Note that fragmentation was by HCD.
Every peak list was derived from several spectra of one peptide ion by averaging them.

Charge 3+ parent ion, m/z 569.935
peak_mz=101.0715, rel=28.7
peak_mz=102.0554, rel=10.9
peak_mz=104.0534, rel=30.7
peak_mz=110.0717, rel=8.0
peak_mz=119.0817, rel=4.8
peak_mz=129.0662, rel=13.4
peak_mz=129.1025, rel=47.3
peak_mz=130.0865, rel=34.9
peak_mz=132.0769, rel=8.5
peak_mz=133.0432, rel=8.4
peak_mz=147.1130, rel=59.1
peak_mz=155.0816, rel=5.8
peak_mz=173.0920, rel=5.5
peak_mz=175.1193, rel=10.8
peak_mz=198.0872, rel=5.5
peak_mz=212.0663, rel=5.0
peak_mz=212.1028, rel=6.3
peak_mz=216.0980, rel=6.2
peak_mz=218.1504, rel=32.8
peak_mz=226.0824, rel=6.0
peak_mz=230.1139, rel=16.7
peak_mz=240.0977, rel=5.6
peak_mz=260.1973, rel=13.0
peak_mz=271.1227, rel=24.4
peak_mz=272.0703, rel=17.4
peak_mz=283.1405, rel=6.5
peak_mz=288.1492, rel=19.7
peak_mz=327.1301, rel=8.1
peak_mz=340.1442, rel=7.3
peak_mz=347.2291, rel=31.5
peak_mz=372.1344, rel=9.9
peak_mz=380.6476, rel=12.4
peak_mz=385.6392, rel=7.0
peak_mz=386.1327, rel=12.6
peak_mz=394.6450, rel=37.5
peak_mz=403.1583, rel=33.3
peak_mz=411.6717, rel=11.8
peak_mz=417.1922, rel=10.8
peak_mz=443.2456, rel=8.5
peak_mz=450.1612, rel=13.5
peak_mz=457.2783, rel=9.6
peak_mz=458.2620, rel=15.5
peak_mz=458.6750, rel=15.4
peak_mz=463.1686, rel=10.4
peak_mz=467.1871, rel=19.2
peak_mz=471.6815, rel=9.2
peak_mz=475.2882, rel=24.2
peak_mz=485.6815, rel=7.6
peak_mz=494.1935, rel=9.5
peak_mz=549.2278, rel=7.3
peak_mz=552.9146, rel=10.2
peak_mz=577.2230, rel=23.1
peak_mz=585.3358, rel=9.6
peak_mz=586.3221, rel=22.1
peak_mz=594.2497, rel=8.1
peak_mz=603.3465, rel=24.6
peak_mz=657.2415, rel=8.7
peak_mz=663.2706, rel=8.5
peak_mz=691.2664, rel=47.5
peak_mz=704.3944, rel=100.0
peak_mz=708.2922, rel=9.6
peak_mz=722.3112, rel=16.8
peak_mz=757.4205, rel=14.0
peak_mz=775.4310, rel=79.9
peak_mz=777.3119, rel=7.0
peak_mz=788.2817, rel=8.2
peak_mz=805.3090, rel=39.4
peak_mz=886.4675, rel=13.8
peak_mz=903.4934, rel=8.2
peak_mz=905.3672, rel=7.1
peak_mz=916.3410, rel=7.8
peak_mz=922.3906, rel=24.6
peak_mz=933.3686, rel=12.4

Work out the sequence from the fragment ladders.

The uncharged mass of the precursor at m/z 569.935 (3+) is 1706.783 Da.

y ions, from the C-terminus, starting at water plus a proton (19.018):
y1 147.1130: +128.0952 = K
y2 260.1973: +113.0843 = L/I
y3 347.2291: +87.0318 = S
y4 475.2882: +128.0591 = Q
y5 603.3465: +128.0583 = Q
y6 704.3944: +101.0479 = T
y7 775.4310: +71.0366 = A
y8 903.4934: +128.0624 = Q
What remains between the final y ion and the whole peptide (MH+)? 804.30 = an unresolved gap

b series, read from the N-terminus, beginning at a proton (1.007):
b2 288.1492: +287.1419 = a gap consistent with M + R, or T + W
b3 417.1922: +129.0430 = E
b? 577.2230: +160.0308 = a gap consistent with C + G
b? 691.2664: +114.0434 = N
b? 805.3090: +114.0426 = N
b? 933.3686: +128.0596 = Q

Together the steps give {287.1419}E{160.0308}NNQATQQSLK, with each open stretch written as its mass. Mass does not tell L from I, so L stands for either.

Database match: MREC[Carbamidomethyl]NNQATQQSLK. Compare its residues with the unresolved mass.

Gap 287.1419 -> MR (287.142)
Gap 160.0308 -> C[Carbamidomethyl] (160.031)
Total: 1706.783 Da calculated, 1706.783 Da from the precursor.

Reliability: firm
Labelled peaks:
y6: 704.39
y7: 775.43
y1: 147.11
b5: 691.27
y1-18: 129.10
b6: 805.31
b6-17^2+: 394.65
y1-17: 130.09
b6^2+: 403.16
y3: 347.23
imm. M: 104.05
imm. Q: 101.07
y5: 603.35
b2-17: 271.12
y4: 475.29
b4: 577.22
y5-17: 586.32
b2: 288.15
b7^2+: 467.19
TQ internal: 230.11
y4-17: 458.26
b7-17^2+: 458.68
y7-18: 757.42
y8-17: 886.47
y2: 260.20
b7: 933.37
imm. E: 102.06
b3: 417.19
y5-18: 585.34
y4-18: 457.28
b8-17^2+: 494.19
y8-18^2+: 443.25
a5: 663.27
imm. C(cam): 133.04
y8: 903.49
b6-17: 788.28
b7-17: 916.34
a4: 549.23
a7: 905.37
a6: 777.31
TQ-18 internal: 212.10
QS internal: 216.10
AT-18 internal: 155.08
AT internal: 173.09
QS-18 internal: 198.09